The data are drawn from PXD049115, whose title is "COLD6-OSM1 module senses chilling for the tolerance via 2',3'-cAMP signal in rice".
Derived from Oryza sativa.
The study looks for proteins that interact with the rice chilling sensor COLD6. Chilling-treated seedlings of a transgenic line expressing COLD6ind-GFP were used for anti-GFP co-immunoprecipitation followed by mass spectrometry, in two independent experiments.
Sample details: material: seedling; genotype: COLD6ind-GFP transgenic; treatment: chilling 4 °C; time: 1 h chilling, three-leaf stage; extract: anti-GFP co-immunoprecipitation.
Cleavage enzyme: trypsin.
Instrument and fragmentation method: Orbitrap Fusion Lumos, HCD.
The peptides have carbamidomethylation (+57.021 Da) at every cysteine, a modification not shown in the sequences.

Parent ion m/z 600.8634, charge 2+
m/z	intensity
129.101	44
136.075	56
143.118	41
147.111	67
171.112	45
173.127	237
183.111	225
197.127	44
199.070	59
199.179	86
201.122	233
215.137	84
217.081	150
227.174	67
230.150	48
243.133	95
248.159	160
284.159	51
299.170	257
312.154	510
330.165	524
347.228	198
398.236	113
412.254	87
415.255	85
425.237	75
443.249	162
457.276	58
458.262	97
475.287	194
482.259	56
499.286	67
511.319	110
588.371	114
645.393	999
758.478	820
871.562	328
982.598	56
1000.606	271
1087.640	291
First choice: LSELLGIQVTK
Estimated confidence: near certain
Modifications: none; Bonds covered: 10 of 10; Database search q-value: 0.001; From protein: Phosphoglycerate kinase (Os05g0496200, A0A0P0WP33); Residues: 162-172; Taxon: Oryza sativa; Residues the ladder does not order: none
Peaks accounted for:
m/z 645.393: y6
m/z 758.478: y7
m/z 330.165: b3
m/z 312.154: b3-H2O
m/z 871.562: y8
m/z 1087.640: y10
m/z 1000.606: y9
m/z 299.170: int GIQ
m/z 173.127: a2
m/z 201.122: b2
m/z 183.111: b2-H2O
m/z 347.228: y3
m/z 475.287: y4
m/z 443.249: b4
m/z 248.159: y2
m/z 217.081: int SE
m/z 588.371: y5
m/z 398.236: int GIQV
m/z 458.262: y4-NH3
m/z 243.133: int EL
m/z 412.254: int LGIQ
m/z 199.179: int LL-CO
m/z 415.255: a4
m/z 215.137: int EL-CO
m/z 425.237: b4-H2O
m/z 227.174: int LL
m/z 147.111: y1
m/z 199.070: int SE-H2O
m/z 457.276: y4-H2O
m/z 982.598: y9-H2O
m/z 230.150: y2-H2O
m/z 171.112: int LG
m/z 129.101: y1-H2O
m/z 143.118: int LG-CO